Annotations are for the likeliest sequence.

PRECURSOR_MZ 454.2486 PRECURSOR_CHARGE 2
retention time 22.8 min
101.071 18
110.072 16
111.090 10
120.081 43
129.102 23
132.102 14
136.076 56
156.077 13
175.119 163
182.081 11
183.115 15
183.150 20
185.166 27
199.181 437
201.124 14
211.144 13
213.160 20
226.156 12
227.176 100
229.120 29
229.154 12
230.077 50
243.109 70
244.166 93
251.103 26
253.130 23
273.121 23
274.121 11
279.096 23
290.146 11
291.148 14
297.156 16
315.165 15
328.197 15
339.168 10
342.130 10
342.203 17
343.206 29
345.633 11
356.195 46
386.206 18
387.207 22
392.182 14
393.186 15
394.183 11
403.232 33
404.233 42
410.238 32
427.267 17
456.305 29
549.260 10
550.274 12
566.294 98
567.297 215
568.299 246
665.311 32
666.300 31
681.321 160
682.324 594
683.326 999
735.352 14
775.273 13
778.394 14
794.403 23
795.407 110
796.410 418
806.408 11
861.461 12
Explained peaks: 136.076 Imm-Y, 175.119 y1, 199.181 a2, 227.176 b2, 273.121 y2-NH3, 290.146 y2, 342.203 b3, 386.206 y3-NH3, 392.182 int. LDY, 403.232 y3, 566.294 y4, 681.321 y5, 794.403 y6
Possible identities:
1) LLDYLDR	98%
Chemical formula: C41H66N10O13 | Calculated mass: 906.4811 Da | Precursor error: +1.7 ppm | Share of listed intensity explained: 24% | Bonds covered: 6 of 6 | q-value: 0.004 | Residues whose order the peaks leave open: none

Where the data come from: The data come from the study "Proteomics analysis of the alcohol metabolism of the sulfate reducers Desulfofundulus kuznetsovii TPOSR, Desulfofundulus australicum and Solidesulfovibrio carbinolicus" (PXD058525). The sample: organism: Desulfofundulus kuznetsovii; strain: TPOSR; material: cells; genotype: wild type; treatment: electron donor: lactate (control); dose: 20 mM; time: mid-exponential phase; setting: 55 °C. Protease: trypsin. Mass spectrometer: Orbitrap Exploris 480. Fragmentation method: HCD.